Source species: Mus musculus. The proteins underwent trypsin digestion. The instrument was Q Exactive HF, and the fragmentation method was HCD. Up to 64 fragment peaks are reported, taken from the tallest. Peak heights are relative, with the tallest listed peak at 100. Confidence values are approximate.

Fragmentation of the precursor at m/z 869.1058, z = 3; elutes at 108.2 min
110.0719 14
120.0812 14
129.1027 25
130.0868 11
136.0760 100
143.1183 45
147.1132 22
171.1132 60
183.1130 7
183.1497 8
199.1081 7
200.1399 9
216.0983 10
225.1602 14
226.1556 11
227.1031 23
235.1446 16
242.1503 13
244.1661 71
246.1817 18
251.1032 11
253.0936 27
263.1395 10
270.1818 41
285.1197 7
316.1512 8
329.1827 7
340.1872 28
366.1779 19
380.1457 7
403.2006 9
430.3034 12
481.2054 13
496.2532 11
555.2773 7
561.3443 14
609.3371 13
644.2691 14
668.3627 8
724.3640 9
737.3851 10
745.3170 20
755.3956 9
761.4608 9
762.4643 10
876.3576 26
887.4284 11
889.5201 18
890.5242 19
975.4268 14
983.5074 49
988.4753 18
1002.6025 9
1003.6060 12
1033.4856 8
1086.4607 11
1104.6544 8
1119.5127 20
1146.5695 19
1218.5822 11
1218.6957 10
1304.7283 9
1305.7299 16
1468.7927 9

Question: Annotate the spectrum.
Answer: {"y1": 147.11, "y2": 244.17, "y4": 496.25, "y5": 609.34, "y6": 724.36, "y7": 887.43, "y8": 988.48, "y9": 1119.51, "y10": 1218.58, "b3": 340.19, "b6": 668.36, "b7": 755.40, "b9": 983.51, "b10": 1146.57, "y1-H2O": 129.10, "y1-NH3": 130.09, "y2-H2O": 226.16, "b7-H2O": 737.39, "a2": 183.15, "PE-CO internal": 199.11, "SQ internal": 216.10, "PE internal": 227.10, "IQ internal": 242.15, "HD internal": 253.09, "SLD internal": 316.15, "LSQ internal": 329.18, "DLH internal": 366.18, "TYD internal": 380.15, "DLHD internal": 481.21, "PELSQ internal": 555.28, "immonium H": 110.07, "immonium Y": 136.08}

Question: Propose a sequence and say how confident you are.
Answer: IPELSQSLDYIQVMTYDLHDPK
Chance of being right: 0.99

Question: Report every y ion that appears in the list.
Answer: y1, y2, y4, y5, y6, y7, y8, y9 and y10.

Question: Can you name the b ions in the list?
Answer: b3, b6, b7, b9 and b10.